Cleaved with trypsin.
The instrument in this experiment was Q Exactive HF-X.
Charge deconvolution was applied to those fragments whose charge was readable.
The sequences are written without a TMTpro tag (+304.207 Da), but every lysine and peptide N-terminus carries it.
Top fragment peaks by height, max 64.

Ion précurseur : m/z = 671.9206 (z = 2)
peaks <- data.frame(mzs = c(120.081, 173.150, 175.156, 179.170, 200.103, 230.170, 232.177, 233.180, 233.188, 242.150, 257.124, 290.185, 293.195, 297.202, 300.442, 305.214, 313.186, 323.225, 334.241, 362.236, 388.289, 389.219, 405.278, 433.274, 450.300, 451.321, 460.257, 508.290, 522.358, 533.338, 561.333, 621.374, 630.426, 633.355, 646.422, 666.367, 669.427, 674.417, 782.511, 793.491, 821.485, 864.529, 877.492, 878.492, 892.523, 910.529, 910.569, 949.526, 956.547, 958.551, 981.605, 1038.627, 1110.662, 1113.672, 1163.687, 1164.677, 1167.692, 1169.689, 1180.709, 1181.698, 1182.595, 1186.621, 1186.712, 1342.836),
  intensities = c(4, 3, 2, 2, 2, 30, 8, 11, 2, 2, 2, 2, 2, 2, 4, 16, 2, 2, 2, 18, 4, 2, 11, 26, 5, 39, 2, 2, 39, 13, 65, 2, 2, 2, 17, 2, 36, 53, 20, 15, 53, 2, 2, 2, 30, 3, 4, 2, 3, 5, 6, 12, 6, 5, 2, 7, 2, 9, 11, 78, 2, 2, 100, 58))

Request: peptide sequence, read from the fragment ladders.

The precursor's neutral mass is 1341.827 Da, given m/z 671.9206 and charge 2+.

With water plus a proton (19.018) as the starting point, the y ladder from the C-terminus reads:
y1 451.321: +432.303 = K(+304.21)
y2 522.358: +71.037 = A
y3 669.427: +147.069 = F
y4 782.511: +113.084 = L/I
y5 910.569: +128.058 = Q
y6 981.605: +71.036 = A
Last y -> MH+ (whole peptide): 361.23 = G with the terminal +304.21

For the b series, read from the N-terminus and start from a proton (1.007):
b1 362.236: +361.229 = G with the terminal +304.21
b2 433.274: +71.038 = A
b3 561.333: +128.059 = Q
b4 674.417: +113.084 = L/I
b5 821.485: +147.068 = F
b6 892.523: +71.038 = A
Last b ion to whole peptide (MH+, less water): 432.30 = K(+304.21)

Match: GAQLFAK, calculated mass 1341.827 Da. The steps do not tell L from I, so the letters chosen there are not shown by the ladders.

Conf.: confident
Peak assignments: 561.33 b3 | 1342.84 prec | 674.42 b4 | 821.49 b5 | 522.36 y2 | 451.32 y1 | 669.43 y3 | 892.52 b6 | 433.27 b2 | 782.51 y4 | 362.24 b1 | 646.42 a4 | 305.21 tag ion | 793.49 a5 | 533.34 a3 | 405.28 a2 | 981.61 y6 | 910.57 y5 | 120.08 Imm-F | 389.22 internal-QLF | 242.15 internal-QL | 200.10 internal-AQ | 864.53 a6 | 460.26 internal-AQLF | 313.19 internal-AQL | 334.24 a1